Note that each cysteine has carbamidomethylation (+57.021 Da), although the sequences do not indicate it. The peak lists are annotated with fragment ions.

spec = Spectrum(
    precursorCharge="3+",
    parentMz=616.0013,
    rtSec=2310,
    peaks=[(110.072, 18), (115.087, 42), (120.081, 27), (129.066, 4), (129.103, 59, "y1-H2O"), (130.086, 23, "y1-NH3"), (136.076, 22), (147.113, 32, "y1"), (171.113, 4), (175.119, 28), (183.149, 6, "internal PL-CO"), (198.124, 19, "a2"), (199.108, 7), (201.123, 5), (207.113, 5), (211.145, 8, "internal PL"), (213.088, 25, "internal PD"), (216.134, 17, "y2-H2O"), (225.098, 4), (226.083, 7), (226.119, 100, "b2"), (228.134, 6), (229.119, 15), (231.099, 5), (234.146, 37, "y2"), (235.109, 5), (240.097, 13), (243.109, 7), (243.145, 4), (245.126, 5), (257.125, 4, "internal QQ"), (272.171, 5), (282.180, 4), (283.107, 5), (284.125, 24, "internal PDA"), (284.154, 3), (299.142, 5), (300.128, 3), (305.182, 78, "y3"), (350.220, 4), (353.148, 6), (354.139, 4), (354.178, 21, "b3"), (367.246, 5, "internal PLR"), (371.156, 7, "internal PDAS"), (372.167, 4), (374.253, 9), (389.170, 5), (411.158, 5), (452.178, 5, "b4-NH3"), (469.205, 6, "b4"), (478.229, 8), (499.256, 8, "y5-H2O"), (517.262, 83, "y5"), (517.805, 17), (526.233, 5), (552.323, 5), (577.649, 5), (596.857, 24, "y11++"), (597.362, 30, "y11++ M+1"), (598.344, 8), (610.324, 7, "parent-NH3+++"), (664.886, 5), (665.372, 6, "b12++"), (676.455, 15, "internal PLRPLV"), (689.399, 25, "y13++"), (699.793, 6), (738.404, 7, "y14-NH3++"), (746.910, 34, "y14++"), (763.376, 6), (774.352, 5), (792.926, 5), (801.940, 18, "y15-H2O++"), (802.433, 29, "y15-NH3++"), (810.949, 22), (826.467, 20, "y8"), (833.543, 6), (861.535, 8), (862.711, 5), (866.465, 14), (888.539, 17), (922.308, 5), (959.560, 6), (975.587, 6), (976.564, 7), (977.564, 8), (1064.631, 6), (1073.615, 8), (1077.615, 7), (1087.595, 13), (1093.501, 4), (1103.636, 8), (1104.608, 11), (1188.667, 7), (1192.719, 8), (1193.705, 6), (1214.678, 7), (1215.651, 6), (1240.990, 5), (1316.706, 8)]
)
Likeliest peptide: PQQN[+0.9840]GQPLRPLVPDASK (99%)
Matched intensity: 57%
Bond coverage: 9 of 16
From protein: PDZ and LIM domain protein 7 (PDLIM7, Q9NR12)
Measured neutral mass: 1844.982 Da

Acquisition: The sample derives from Homo sapiens. Fragmentation type: HCD.